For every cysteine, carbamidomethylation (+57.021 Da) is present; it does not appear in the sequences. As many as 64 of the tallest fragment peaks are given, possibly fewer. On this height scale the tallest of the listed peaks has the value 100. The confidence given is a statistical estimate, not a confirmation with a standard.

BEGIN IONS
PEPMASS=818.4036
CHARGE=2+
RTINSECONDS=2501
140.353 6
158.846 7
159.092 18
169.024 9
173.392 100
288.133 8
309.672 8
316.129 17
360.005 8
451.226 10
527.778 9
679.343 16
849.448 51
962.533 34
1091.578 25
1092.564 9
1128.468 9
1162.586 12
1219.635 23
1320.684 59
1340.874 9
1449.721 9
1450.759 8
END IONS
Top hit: WETGAELGILDFER (confidence 0.99)
PTMs: none | Elemental formula: C74H110N18O24 | Calculated monoisotopic mass: 1634.7940 Da | Precursor error: -0.8 ppm | Share of listed intensity explained: 56% | Backbone bonds with an ion: 7 of 13 | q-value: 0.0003 | Protein match: Serine--tRNA ligase (serS, A0A0D8FR43) | Residues: 155-168 | Observed mass: 1634.793 Da | Cleavage: one end was not made by the enzyme
Marked peaks: 159.09 immonium W; 288.13 a2; 316.13 b2; 679.34 y5; 849.45 y7; 962.53 y8; 1091.58 y9; 1219.64 y11; 1320.68 y12; 1449.72 y13

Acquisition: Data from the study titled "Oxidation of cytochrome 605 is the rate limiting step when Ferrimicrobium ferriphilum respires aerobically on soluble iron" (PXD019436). Organism: Ferrimicrobium acidiphilum DSM 19497. The sample: run type: fraction series; strain: DSM 19497; material: cells; fraction: basic reverse phase fraction 09. Proteins were digested with trypsin. Tandem mass spectra were obtained on Orbitrap Fusion by means of HCD fragmentation.